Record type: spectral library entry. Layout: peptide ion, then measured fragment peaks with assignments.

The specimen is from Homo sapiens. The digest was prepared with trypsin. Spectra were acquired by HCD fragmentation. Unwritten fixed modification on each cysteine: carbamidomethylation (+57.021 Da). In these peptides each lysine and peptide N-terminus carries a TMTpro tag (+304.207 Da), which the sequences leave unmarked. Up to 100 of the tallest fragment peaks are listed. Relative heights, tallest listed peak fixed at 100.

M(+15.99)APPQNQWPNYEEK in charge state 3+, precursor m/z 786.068
(110.071 | 5)
(120.081 | 4)
(136.075 | 5) imm Y
(159.091 | 57) imm W
(167.081 | 4)
(175.119 | 9)
(184.108 | 6) internal PN-CO
(195.113 | 4) internal PP
(212.102 | 32) internal PN
(212.139 | 6)
(226.082 | 6)
(226.118 | 4) internal PQ
(227.755 | 8)
(230.171 | 18)
(232.178 | 3)
(243.109 | 9) internal QN
(246.156 | 22)
(250.118 | 4)
(262.147 | 7)
(296.677 | 7)
(305.215 | 17) intact tag
(310.674 | 23)
(323.171 | 9) internal PPQ
(330.144 | 5)
(340.161 | 7) internal PQN
(357.184 | 3)
(359.200 | 3)
(360.257 | 3)
(367.713 | 7)
(375.165 | 10) internal PNY
(388.253 | 10)
(388.285 | 4)
(420.186 | 3)
(423.230 | 6)
(433.272 | 5)
(434.259 | 5)
(437.212 | 13) internal PPQN
(451.320 | 42) y(1)
(451.739 | 6)
(452.250 | 37) b(1)
(454.241 | 8)
(459.186 | 5)
(459.288 | 28) b(2)-CH4SO
(471.739 | 4)
(480.250 | 5)
(487.180 | 3)
(495.290 | 11) a(2)
(504.209 | 4) internal PNYE
(512.282 | 8)
(522.285 | 4)
(523.287 | 100) b(2)
(525.283 | 5)
(535.768 | 4)
(537.277 | 3)
(542.284 | 6) y(6)²⁺
(544.280 | 13)
(548.244 | 6)
(562.352 | 5) y(2)-H2O
(565.273 | 19) internal PPQNQ
(580.362 | 36) y(2)
(596.807 | 3)
(605.320 | 6)
(620.339 | 13) b(3)
(637.316 | 4)
(646.405 | 3)
(675.436 | 5)
(690.353 | 3) y(8)-H2O²⁺
(691.392 | 6) y(3)-H2O
(701.393 | 3)
(707.357 | 3)
(709.405 | 29) y(3)
(723.357 | 7)
(735.418 | 3)
(751.350 | 5) internal PPQNQW
(753.459 | 3)
(758.415 | 4)
(769.383 | 3)
(781.451 | 6) b(5)-CH4SO
(817.460 | 3) a(5)
(845.451 | 21) b(5)
(864.461 | 4)
(872.465 | 25) y(4)
(895.496 | 4) b(6)-CH4SO
(959.490 | 12) b(6)
(986.507 | 11) y(5)
(997.482 | 5)
(1023.555 | 7) b(7)-CH4SO
(1059.556 | 3) a(7)
(1066.541 | 8) y(6)-NH3
(1083.561 | 54) y(6)
(1087.545 | 16) b(7)
(1209.622 | 3)
(1398.669 | 3)
(1409.691 | 5)
(1410.673 | 9)
(1411.676 | 9)
(1412.663 | 14)
(1414.676 | 15)
(1656.165 | 3)
(2073.154 | 3)
Probability: 0.99

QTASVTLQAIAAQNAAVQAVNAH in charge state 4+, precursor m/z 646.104
(110.071 | 58) imm H
(120.081 | 42)
(136.075 | 38)
(143.081 | 11)
(155.081 | 23)
(156.076 | 68) y(1)
(157.133 | 12)
(159.091 | 14)
(171.113 | 9)
(172.108 | 10)
(175.119 | 13)
(183.113 | 11)
(185.128 | 16)
(187.144 | 18)
(200.103 | 24)
(201.123 | 10)
(212.103 | 37) y(4)-NH3²⁺
(215.139 | 14)
(227.114 | 17) y(2)
(230.171 | 16)
(242.150 | 15) internal AAV
(256.166 | 9) internal AIA
(257.124 | 9) internal NAA
(270.144 | 16)
(283.176 | 35)
(294.179 | 8)
(297.119 | 9)
(299.171 | 16) internal AVQ
(305.215 | 22) intact tag
(310.172 | 8)
(311.172 | 26)
(313.187 | 15) internal LQA
(314.145 | 9) internal AQN
(329.146 | 8)
(337.694 | 9)
(341.157 | 30) y(3)
(343.197 | 10) internal TLQ
(346.700 | 15)
(366.715 | 13)
(368.156 | 12)
(380.192 | 21)
(385.182 | 11) internal AAQN
(387.229 | 14)
(388.290 | 12)
(404.285 | 9)
(408.188 | 9)
(418.299 | 14)
(426.198 | 53)
(433.273 | 26) b(1)
(434.257 | 26)
(437.752 | 42)
(440.225 | 17) y(4)
(446.757 | 28)
(451.321 | 95)
(467.222 | 11)
(494.294 | 23)
(498.272 | 9)
(511.262 | 24) y(5)
(519.348 | 10)
(532.342 | 11)
(533.325 | 72)
(534.321 | 22) b(2)
(547.342 | 100)
(548.301 | 9)
(550.390 | 39)
(600.344 | 9)
(602.847 | 32)
(605.356 | 37) b(3)
(618.419 | 31)
(619.333 | 33)
(622.292 | 20) y(6)-NH3
(637.366 | 9)
(639.319 | 17) y(6)
(674.379 | 38) b(4)-H2O
(679.431 | 20)
(680.436 | 21)
(692.390 | 56) b(4)
(732.417 | 47)
(738.387 | 23) y(7)
(761.433 | 10)
(766.463 | 72)
(767.466 | 74)
(773.448 | 16) b(5)-H2O
(791.459 | 34) b(5)
(809.421 | 19) y(8)
(831.528 | 8)
(845.509 | 13)
(863.458 | 9)
(865.536 | 16)
(866.537 | 28)
(874.497 | 41) b(6)-H2O
(880.456 | 8) y(9)
(892.506 | 36) b(6)
(914.525 | 23)
(932.536 | 12)
(980.558 | 16)
(981.561 | 36)
(994.499 | 9) y(10)
(1130.590 | 8)
(1131.583 | 9)
Probability: 0.99

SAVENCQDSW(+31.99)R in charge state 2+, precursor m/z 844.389
(112.087 | 5) imm R-NH3
(113.071 | 3)
(119.961 | 3)
(146.060 | 5)
(155.852 | 3)
(158.092 | 10) y(1)-NH3
(169.628 | 4)
(169.740 | 5)
(174.055 | 8)
(175.119 | 32) y(1)
(202.050 | 8)
(213.206 | 3)
(222.711 | 3)
(224.182 | 4)
(225.593 | 3)
(227.743 | 3)
(227.755 | 8)
(230.172 | 10)
(233.183 | 5)
(264.145 | 3)
(305.217 | 11) intact tag
(306.109 | 7) internal SW(+31.99)
(364.251 | 4) a(1)
(376.162 | 47) y(2)-NH3
(386.112 | 4) internal ENC-H2O
(387.011 | 3)
(392.247 | 23) b(1)
(393.187 | 7) y(2)
(400.944 | 4)
(403.140 | 4) internal NCQ
(404.124 | 6) internal ENC
(435.288 | 5) a(2)
(463.286 | 22) b(2)
(468.662 | 4)
(480.220 | 96) y(3)
(534.359 | 5) a(3)
(549.192 | 3) internal QDSW(+31.99)
(560.212 | 5)
(562.353 | 26) b(3)
(578.221 | 6) y(4)-NH3
(595.247 | 8) y(4)
(663.398 | 5) a(4)
(691.396 | 20) b(4)
(706.282 | 7) y(5)-NH3
(723.301 | 4) y(5)
(805.438 | 14) b(5)
(835.381 | 7) p-H2O²⁺
(883.337 | 8) y(6)
(931.405 | 3)
(933.488 | 4)
(937.471 | 5)
(977.765 | 4)
(980.351 | 11) y(7)-NH3
(997.379 | 27) y(7)
(1046.437 | 5)
(1109.397 | 6) y(8)-NH3
(1126.417 | 12) y(8)
(1208.562 | 7) b(8)
(1214.484 | 4)
(1225.492 | 11) y(9)
(1296.531 | 12) y(10)
(1383.557 | 9)
(1437.590 | 4)
(1440.607 | 4)
(1455.597 | 9)
(1458.593 | 6)
(1497.616 | 4)
(1508.621 | 13)
(1509.602 | 26)
(1513.628 | 13)
(1515.626 | 10)
(1525.629 | 26)
(1526.631 | 90)
(1527.628 | 100)
(1530.635 | 42)
(1532.645 | 41)
(1554.634 | 4)
(1557.631 | 5)
(1560.647 | 4)
Probability: 0.90